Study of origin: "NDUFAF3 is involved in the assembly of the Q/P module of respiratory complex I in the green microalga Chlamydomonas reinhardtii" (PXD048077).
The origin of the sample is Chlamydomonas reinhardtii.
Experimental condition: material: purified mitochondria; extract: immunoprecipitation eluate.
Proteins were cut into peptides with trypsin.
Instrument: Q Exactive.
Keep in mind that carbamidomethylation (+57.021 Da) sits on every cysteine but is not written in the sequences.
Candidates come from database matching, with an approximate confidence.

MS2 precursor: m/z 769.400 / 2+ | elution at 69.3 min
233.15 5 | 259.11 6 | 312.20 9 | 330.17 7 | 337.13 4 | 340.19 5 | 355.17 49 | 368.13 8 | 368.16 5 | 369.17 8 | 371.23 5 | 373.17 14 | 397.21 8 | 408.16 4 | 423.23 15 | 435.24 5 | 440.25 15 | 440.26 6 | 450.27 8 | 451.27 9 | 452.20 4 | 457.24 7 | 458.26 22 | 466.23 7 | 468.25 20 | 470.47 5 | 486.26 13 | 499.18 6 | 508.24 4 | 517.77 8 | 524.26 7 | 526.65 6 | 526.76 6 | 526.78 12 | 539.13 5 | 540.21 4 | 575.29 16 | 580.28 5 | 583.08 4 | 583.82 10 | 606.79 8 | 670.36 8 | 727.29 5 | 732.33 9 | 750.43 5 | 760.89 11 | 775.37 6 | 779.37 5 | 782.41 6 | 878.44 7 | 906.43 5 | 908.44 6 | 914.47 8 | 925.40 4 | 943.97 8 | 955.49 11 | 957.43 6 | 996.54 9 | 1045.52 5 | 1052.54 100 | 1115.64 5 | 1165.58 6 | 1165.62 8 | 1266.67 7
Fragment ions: 355.17 b4-H2O; 368.16 int. GYF; 371.23 int. GVTL; 373.17 b4; 450.27 y4; 458.26 a5; 468.25 b5-H2O; 486.26 b5; 517.77 y10-H2O^2+; 526.78 y10^2+; 670.36 y6; 760.89 precursor-NH3^2+; 955.49 y9; 1052.54 y10; 1165.62 y11; 1266.67 y12
What it could be:
- DGVTLPGIDGYFGVK: 0.90
Bonds covered: 6 of 14 | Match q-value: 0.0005 | Protein match: ATP synthase F1 complex delta/epsilon subunit N-terminal domain-containing protein (CHLRE_11g467707v5, A8J9X1) | Position in protein: 89-103 | Taxon: Chlamydomonas reinhardtii | Observed mass: 1536.785 Da